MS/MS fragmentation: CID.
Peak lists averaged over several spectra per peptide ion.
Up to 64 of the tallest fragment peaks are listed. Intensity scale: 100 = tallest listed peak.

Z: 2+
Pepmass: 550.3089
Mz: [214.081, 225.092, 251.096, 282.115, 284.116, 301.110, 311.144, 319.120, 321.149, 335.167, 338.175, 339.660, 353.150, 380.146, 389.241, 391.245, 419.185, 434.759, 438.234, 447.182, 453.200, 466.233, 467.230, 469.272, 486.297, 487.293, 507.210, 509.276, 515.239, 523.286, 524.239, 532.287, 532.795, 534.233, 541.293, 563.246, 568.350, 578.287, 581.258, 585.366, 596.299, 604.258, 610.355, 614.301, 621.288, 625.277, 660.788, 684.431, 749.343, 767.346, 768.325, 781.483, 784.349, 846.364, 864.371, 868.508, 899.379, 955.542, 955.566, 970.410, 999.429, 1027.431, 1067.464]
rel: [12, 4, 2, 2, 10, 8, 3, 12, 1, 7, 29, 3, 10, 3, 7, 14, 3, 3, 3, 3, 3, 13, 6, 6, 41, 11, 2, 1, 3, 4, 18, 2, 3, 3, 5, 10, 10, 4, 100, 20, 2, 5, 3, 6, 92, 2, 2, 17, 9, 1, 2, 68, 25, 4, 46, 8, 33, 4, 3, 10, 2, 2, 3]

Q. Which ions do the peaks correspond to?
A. 389.241: y3 +TIR, 486.297: y4 +P, 585.366: y5 +V, 684.431: y6 +V, 781.483: y7 +P, 391.245: y7^2, 868.508: y8 +S, 434.759: y8^2, 955.542: y9 +S, 319.120: b4, 515.239: b6 +PV, 614.301: b7 +V, 469.272: y4-NH3, 214.081: b3-H2O, 301.110: b4-H2O, 596.299: b7-H2O, 541.293: precursor-H2O^2, 487.293: y4 M+1

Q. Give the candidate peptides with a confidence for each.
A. SGSSPVVPTIR, probability 99%